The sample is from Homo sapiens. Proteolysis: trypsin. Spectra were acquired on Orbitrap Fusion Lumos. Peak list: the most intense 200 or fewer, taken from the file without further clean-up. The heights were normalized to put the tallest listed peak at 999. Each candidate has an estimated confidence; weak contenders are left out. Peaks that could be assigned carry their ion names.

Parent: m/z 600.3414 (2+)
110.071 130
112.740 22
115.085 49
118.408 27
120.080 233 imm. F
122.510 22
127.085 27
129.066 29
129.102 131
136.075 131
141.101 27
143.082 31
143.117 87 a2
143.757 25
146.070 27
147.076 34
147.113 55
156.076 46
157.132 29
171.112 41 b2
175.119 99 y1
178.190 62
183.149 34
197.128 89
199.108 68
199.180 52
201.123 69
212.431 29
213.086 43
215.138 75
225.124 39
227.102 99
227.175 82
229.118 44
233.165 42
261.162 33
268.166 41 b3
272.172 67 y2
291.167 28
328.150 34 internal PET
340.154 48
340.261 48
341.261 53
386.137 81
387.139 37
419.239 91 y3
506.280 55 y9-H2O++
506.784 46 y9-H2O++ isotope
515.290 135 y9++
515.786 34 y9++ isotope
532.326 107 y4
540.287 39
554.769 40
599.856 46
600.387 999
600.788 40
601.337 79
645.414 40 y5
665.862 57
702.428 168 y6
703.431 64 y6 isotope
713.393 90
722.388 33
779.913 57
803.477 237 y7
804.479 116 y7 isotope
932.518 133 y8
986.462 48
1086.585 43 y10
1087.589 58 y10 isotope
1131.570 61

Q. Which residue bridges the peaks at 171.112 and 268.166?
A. Difference 97.054, in line with proline (P) (residue mass 97.053).

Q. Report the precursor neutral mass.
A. Subtract 1.00728 from the m/z and multiply the result by 2: 1198.668 Da.

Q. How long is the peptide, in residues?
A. It has 11 residues.

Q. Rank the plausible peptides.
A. LGPETGLLFPR
Certainty: almost certain, 99%

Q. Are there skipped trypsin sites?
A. No missed sites.